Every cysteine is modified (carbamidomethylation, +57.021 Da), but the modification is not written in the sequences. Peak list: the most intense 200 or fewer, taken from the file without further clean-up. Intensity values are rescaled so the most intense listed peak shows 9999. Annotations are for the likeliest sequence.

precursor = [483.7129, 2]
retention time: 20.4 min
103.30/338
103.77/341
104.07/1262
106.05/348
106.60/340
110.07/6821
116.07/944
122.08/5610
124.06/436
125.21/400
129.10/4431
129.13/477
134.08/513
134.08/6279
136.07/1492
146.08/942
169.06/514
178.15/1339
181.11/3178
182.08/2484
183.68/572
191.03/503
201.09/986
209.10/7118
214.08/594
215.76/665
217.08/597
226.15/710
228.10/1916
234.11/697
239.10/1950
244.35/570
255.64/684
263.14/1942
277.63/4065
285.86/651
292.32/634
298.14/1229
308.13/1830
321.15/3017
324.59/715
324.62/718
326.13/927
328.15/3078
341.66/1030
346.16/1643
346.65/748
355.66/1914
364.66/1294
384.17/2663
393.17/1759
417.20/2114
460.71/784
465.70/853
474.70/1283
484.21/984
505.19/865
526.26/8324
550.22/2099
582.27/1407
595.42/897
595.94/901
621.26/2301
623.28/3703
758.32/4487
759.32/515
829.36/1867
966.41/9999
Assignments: {"182.08": "y1", "239.10": "y2", "326.13": "y3", "550.22": "y5", "621.26": "y6", "758.32": "y7", "829.36": "y8", "209.10": "b2", "346.16": "b3", "417.20": "b4", "277.63": "b5(2+)", "321.15": "b6(2+)", "364.66": "b7(2+)", "393.17": "b8(2+)", "328.15": "b3-H2O", "623.28": "b6-H2O", "355.66": "b7-H2O(2+)", "384.17": "b8-H2O(2+)", "181.11": "a2", "474.70": "parent-H2O(2+)", "966.41": "parent", "110.07": "Imm-H", "136.07": "Imm-Y", "759.32": "y7 M+1"}
Potential peptides:
1. HAHAHSSGY (0.99)
Molecular formula: C41H55N15O13; Monoisotopic mass: 965.4104 Da; Mass error: +0.9 ppm; Residues the ladder does not order: none

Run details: The sample: organism: Homo sapiens infected with Mycobacterium bovis BCG; strain: THP-1; material: macrophage-like cells (PMA-differentiated); treatment: infection with BCG-GFP; extract: HLA class I-bound peptides (W6/32 immunoprecipitation); fraction: pooled odd HPLC fractions. Proteolytic digestion was not part of the sample preparation. Data acquired on Orbitrap Fusion Lumos.